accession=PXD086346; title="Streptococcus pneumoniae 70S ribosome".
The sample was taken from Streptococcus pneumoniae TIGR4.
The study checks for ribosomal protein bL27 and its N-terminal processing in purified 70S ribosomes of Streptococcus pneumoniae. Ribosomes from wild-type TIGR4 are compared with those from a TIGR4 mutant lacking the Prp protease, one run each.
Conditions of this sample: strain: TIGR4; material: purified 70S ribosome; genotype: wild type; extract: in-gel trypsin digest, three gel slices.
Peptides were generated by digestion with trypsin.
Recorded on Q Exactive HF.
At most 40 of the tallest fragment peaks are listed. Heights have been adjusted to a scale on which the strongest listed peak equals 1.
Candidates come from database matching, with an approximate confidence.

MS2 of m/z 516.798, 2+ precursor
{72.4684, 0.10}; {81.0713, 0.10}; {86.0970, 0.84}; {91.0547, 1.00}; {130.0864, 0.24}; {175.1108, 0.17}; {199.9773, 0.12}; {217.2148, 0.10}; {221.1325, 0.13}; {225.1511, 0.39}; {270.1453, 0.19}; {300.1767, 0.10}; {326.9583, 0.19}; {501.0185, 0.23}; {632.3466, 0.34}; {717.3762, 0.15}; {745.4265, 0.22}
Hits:
#1 SSIINVLMR (90%)
Modified residues: none; Elemental formula: C44H81N13O13S; Monoisotopic mass: 1031.5798 Da; Intensity explained: 35%; Backbone bonds with an ion: 2 of 8; Neutral mass: 1031.581 Da
Ions assigned: imm L/I (86.0970), y5 (632.3466), y6 (745.4265), b3-H2O (270.1453)